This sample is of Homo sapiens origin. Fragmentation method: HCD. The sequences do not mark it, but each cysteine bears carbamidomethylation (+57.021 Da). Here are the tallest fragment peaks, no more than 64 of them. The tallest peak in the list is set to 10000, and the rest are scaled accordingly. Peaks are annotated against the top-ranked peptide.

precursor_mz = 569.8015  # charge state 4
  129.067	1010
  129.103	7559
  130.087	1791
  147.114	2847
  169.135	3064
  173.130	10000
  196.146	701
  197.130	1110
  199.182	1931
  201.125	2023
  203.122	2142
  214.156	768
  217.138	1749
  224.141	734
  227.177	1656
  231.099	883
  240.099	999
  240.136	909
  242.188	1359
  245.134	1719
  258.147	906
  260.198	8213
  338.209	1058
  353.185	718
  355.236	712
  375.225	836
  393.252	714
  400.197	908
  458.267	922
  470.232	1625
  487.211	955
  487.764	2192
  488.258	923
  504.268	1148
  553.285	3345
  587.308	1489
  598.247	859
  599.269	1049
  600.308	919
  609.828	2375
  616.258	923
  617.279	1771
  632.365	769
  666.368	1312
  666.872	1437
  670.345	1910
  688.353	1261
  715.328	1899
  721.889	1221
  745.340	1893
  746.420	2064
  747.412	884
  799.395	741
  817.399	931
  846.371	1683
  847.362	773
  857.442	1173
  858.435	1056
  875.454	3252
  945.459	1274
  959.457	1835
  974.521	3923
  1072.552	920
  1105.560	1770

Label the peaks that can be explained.
173.130 = a(2); 260.198 = y(2); 129.103 = y(1)-H2O; 974.521 = y(8); 553.285 = y(9)^2+; 875.454 = y(7); 147.114 = y(1); 609.828 = y(10)^2+; 487.764 = y(8)^2+; 201.125 = b(2); 199.182 = int(LL-CO); 670.345 = b(6)-H2O; 130.087 = y(1)-NH3; 1105.560 = y(9); 217.138 = int(LM-CO); 245.134 = int(LM); 227.177 = int(LL); 587.308 = b(5); 666.872 = y(11)^2+ isotope; 242.188 = y(2)-H2O; 666.368 = y(11)^2+; 945.459 = b(8); 688.353 = b(6); 721.889 = y(12)-NH3^2+; 857.442 = y(7)-H2O; 504.268 = y(4); 817.399 = b(7); 458.267 = b(4); 240.136 = int(KE-H2O); 400.197 = b(7)-H2O^2+; 258.147 = int(KE); 231.099 = int(ET); 375.225 = y(3); 632.365 = y(5); 799.395 = b(7)-H2O; 355.236 = int(QLL)

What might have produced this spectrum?
1. SLKEETEQLLMVENKEDLK (0.99)